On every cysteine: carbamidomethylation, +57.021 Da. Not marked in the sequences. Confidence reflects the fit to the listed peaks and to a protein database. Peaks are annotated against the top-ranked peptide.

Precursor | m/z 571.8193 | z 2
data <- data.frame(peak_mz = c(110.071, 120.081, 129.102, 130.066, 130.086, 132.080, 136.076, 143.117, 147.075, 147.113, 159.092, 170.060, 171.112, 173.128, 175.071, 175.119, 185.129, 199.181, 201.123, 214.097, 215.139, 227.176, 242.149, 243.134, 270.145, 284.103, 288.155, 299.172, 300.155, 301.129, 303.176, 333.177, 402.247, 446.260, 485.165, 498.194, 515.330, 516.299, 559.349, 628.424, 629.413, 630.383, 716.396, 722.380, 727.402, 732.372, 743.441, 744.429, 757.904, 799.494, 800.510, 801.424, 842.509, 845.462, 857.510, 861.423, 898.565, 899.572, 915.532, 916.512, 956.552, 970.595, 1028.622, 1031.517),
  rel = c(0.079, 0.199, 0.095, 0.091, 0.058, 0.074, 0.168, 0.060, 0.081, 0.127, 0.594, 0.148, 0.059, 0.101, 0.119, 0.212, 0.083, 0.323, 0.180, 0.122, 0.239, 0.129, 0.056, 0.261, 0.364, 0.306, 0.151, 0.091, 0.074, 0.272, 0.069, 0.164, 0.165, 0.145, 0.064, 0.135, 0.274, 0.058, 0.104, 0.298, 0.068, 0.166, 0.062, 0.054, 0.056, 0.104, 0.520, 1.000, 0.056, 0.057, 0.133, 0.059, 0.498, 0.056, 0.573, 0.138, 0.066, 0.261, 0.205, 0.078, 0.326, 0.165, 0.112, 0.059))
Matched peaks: [(175.119, "y1"), (303.176, "y2"), (402.247, "y3"), (515.330, "y4"), (743.441, "y6"), (842.509, "y7"), (956.552, "y8"), (301.129, "b2"), (284.103, "b2-NH3"), (498.194, "b4-NH3"), (159.092, "imm W")]
Peptide: WNVDLLVQR
Confidence: very strong
Molecular formula: C52H83N15O14
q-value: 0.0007
Residues the ladder does not order: D4-L5

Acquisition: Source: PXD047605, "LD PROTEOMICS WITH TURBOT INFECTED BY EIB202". The biological source of the sample is Scophthalmus maximus. The digest was prepared with trypsin. Spectra from Q Exactive HF, fragmentation method HCD.